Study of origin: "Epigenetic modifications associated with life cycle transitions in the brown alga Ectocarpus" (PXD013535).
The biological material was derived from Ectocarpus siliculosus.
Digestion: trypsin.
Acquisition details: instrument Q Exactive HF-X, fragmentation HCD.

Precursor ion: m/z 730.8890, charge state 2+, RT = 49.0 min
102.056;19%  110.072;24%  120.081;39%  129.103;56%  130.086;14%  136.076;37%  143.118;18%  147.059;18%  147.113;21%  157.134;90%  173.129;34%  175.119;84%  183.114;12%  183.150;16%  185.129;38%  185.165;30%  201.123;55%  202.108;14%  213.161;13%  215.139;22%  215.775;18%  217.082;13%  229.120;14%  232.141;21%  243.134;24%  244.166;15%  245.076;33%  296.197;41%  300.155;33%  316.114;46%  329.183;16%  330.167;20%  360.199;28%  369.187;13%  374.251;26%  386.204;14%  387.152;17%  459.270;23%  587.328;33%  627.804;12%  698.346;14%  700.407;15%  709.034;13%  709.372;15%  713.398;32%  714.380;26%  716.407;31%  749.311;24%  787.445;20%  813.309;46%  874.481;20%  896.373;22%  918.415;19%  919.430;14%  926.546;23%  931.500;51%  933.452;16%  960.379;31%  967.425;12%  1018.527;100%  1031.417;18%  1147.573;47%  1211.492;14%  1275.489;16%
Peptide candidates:
#1 ISLESGSSIQVQGR - near certain, 99%
PTMs: none
Molecular formula: C60H105N19O23
Monoisotopic mass: 1459.7631 Da
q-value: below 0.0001
Taxon: Ectocarpus siliculosus
Observed mass: 1459.763 Da
Residues whose order the peaks leave open: I1-S2
Annotation:
102.056 → immonium E
173.129 → a2
175.119 → y1
183.114 → b2-H2O
201.123 → b2
232.141 → y2
296.197 → b3-H2O
329.183 → SIQ internal
330.167 → SLE internal
360.199 → y3
459.270 → y4
587.328 → y5
700.407 → y6
787.445 → y7
874.481 → y8
931.500 → y9
1018.527 → y10
1147.573 → y11